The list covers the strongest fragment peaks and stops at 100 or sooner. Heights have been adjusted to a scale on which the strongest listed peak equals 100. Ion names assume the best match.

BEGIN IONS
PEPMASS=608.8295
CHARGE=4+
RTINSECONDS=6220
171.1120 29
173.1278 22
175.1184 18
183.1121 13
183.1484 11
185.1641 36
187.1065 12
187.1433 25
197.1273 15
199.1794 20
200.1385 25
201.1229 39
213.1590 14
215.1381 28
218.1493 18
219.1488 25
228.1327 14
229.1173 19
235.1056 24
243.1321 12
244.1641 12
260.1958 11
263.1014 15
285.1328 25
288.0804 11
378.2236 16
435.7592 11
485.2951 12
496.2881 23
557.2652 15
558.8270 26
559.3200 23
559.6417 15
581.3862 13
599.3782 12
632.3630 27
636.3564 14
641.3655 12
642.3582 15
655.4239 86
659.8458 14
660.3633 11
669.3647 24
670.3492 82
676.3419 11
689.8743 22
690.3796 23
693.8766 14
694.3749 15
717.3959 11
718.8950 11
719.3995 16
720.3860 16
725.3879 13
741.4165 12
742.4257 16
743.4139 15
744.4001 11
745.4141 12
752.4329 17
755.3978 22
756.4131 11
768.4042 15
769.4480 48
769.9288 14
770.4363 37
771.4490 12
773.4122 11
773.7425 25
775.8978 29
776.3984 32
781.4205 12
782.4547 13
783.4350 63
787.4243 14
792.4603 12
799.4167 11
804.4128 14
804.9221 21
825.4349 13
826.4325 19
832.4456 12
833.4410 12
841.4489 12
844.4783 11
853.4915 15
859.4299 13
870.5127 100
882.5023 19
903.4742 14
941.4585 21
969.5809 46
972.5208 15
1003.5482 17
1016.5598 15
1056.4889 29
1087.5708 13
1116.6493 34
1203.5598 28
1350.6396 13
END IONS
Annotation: 171.11 is b2, 200.14 is y2-H2O, 201.12 is y2-NH3, 218.15 is y2, 219.15 is y6³⁺, 288.08 is int(GDD), 435.76 is y8²⁺, 485.30 is y9²⁺, 558.83 is y10²⁺, 632.36 is y11²⁺, 642.36 is a6, 655.42 is y6, 670.35 is b6, 689.87 is y12²⁺, 690.38 is y12²⁺ 13C, 752.43 is y7-NH3, 773.74 is y21³⁺, 775.90 is y14²⁺, 776.40 is y14²⁺ 13C, 783.44 is b7, 825.43 is y15²⁺, 853.49 is y8-NH3, 870.51 is y8, 882.50 is b8, 969.58 is y9, 1116.65 is y10
Peptide matches:
#1 IGDRVQ(deam)IVGDDFFVTNPARLAK (confidence 0.95)
Modifications: deamidation on Q6
Formula: C109H174N30O33
Precursor error: +1.2 ppm
Intensity explained: 41%
Neutral mass: 2431.289 Da
Order not fixed by the main ion series: D3-Q6, G9-D10, T15-N16, P17-L20, A21-K22

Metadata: Sample details: organism: Homo sapiens; material: dental calculus (archaeological). Proteolysis was carried out with trypsin. The fragmentation method was HCD, and the measurements were made on Q Exactive Plus.